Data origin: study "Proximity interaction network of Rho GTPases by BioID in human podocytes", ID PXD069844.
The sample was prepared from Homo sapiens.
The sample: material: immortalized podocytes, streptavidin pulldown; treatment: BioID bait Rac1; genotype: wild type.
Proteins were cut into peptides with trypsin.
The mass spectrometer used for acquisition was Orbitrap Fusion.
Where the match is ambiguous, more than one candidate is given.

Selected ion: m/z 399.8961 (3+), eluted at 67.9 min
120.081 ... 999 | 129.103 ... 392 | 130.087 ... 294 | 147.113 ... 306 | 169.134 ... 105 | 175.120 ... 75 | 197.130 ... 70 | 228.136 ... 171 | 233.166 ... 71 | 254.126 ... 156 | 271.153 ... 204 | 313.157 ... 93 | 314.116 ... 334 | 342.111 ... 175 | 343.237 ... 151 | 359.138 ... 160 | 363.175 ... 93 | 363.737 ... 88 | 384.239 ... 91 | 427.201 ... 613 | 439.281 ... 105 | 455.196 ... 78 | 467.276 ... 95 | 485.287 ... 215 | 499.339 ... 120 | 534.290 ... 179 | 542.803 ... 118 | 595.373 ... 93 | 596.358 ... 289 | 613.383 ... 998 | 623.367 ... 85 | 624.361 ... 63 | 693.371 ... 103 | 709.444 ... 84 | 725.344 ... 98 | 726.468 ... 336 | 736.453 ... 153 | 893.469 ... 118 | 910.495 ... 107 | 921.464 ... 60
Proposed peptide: LD(-18.01)NFINRPVK 45%
Assignments:
120.08  imm. F
613.38  y5
129.10  y1-H2O
726.47  y6
147.11  y1
130.09  y1-NH3
596.36  y5-NH3
271.15  int NR
534.29  y9-NH3++
228.14  int IN
359.14  int D(-18.01)NF
343.24  y3
499.34  y4
542.80  y9++
169.13  int PV-CO
467.28  int NRPV
384.24  int INR
363.74  y6++
709.44  y6-NH3
455.20  b4-NH3
197.13  int PV